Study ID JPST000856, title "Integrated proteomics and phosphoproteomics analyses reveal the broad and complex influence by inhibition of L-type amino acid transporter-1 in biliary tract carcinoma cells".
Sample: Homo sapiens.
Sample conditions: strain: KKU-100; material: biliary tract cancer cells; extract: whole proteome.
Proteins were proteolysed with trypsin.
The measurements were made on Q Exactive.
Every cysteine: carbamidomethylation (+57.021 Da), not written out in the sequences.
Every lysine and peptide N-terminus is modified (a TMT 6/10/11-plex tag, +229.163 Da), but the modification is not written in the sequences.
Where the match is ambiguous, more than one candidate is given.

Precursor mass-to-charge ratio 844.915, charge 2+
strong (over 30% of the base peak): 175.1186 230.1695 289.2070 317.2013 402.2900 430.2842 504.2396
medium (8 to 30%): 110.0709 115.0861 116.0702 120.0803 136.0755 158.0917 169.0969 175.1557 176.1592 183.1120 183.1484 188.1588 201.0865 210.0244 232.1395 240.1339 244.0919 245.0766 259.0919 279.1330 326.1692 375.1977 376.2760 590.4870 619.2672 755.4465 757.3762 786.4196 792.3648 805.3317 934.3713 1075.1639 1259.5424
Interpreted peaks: 175.1186 y1 +R, 375.1977 y3 +AQ(+0.98), 504.2396 y4 +E, 619.2672 y5 +D, 805.3317 y7 +GE, 934.3713 y8 +E, 1259.5424 y11 +PLD, 317.2013 b1 +S, 430.2842 b2 +I, 755.4465 b5 +PLD, 158.0917 y1-NH3, 289.2070 a1, 402.2900 a2, 201.0865 int(EA), 245.0766 int(DE), 326.1692 int(PLD), 230.1695 cleaved tag
Peptide matches:
- SIPLDEGEDEAQ(+0.98)R | 0.98
Formula: C67[13C]4H114N17[15N]O29; Intensity explained: 67%; Bond coverage: 8 of 12; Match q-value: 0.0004; Precursor neutral mass: 1687.815 Da; Stretches of unproven order: P3-D5, G7-E8, A11-Q12